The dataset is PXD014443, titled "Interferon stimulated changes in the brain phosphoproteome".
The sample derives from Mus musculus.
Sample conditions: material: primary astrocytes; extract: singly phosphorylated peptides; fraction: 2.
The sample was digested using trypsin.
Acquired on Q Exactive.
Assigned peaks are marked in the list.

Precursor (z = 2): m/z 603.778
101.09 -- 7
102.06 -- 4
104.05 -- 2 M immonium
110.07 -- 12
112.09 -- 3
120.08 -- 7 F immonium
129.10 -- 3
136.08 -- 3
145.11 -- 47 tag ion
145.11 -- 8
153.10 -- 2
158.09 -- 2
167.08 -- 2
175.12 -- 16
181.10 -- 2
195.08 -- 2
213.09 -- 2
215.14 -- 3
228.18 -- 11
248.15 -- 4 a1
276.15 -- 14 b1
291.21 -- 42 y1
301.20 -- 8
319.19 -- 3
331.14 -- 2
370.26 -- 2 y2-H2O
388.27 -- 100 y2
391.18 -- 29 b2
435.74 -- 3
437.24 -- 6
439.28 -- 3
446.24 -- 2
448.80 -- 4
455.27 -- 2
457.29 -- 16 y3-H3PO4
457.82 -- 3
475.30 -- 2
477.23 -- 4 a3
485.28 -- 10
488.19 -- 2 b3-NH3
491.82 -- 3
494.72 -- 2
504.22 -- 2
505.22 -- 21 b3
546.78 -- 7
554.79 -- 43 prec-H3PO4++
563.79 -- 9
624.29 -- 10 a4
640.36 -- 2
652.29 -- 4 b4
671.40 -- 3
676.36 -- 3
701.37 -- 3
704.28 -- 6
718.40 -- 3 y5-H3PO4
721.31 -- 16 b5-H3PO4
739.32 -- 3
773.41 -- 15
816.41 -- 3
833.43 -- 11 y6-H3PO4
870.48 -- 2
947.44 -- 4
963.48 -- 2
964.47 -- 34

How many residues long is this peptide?
Length: 7 residues.

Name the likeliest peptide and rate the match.
(+144.10)-MDNFS(+79.97)PK(+144.10)
Confidence in the match: confident, 99%

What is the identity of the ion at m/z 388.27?
The m/z 388.27 peak is y2, meaning the last 2 residues (PK), charge 1+.

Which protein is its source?
E3 ubiquitin-protein ligase Topors (Topors, Q80Z37), residues 78 to 84.

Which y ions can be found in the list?
y1 and y2.